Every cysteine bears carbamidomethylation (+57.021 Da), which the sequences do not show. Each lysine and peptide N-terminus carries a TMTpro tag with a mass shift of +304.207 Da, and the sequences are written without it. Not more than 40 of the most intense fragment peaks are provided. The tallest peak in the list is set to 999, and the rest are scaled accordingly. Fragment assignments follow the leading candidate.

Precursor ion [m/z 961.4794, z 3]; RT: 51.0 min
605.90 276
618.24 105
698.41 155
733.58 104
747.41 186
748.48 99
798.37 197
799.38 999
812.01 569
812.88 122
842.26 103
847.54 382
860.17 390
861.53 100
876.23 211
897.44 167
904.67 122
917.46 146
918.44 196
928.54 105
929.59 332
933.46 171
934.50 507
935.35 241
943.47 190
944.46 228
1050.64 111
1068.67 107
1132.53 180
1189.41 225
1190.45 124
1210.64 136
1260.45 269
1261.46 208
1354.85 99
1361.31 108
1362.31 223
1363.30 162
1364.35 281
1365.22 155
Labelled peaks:
* 618.24 = y5
* 876.23 = y7 +EE
* 1132.53 = y11
* 1189.41 = y12 +G
* 1260.45 = y13 +A
* 1050.64 = b4
* 1210.64 = b5 +C
* 605.90 = b5(2+)
* 812.01 = b8(2+) +PWE
* 847.54 = b9(2+) +A
* 904.67 = b11(2+) +GG
* 933.46 = b12(2+) +G
* 1068.67 = b15(2+) +AAE
* 1354.85 = b20(2+)
* 747.41 = y6 or b7(2+)
* 1190.45 = y12+i
* 1261.46 = y13+i
Assignment: KAEICPWEAGGGAAEEGEQER, probability 0.99
Precursor mass error: +0.1 ppm
Cleavages seen: 11 of 20
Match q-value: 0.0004
Protein: Probable G-protein coupled receptor 179 (GPR179, Q6PRD1)
Observed mass: 2881.416 Da
Stretches of unproven order: K1-I4, P6-E8, G17-E20

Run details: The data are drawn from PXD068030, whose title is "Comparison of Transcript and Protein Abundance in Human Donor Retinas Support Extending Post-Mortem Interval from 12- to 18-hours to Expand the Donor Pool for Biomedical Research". The sample was sourced from Homo sapiens. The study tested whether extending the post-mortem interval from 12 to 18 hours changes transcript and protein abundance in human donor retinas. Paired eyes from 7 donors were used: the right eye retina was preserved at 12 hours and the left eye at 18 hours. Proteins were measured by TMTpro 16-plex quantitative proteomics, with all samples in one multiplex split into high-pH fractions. Experimental condition: material: retina (macular punch inferior to fovea); mixed in multiplex: post-mortem interval 12 h and 18 h, 7 donors; fraction: high pH fraction 22% acetonitrile. enzyme=trypsin. Spectra were recorded on Orbitrap Eclipse using CID fragmentation. The fragment scans are low resolution (about ±0.5 m/z).